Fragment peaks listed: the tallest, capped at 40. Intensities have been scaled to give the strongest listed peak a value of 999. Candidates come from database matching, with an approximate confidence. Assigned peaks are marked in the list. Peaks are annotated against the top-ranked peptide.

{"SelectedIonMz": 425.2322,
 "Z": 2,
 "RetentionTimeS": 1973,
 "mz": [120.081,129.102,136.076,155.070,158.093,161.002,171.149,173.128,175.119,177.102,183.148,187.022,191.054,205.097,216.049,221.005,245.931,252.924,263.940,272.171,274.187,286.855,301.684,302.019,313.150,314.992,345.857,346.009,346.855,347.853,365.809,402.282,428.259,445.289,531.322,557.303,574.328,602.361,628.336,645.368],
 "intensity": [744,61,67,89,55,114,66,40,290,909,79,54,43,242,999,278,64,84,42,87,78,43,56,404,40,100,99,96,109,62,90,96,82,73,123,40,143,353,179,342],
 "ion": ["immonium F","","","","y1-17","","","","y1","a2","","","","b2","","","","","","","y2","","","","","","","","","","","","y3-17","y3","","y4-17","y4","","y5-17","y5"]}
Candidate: GFAEK[+43.0058]VR (90%)
Formula: C37H60N12O11; Cleavages seen: 5 of 6; From protein: Glutathione S-transferase (PTSG_01007, F2TY46); Position in protein: 13-19; Precursor neutral mass: 848.450 Da; Order not fixed by the main ion series: G1-F2

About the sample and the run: Photoaffinity probe (7.5 µM) labelling with UV crosslinking, then click chemistry to biotin-TAMRA. Streptavidin enrichment with on-bead trypsin/Lys-C digestion, or in-gel digestion. Nano-LC on a 50 cm C18 column, DDA on Q Exactive Plus/HF. The protease used was trypsin.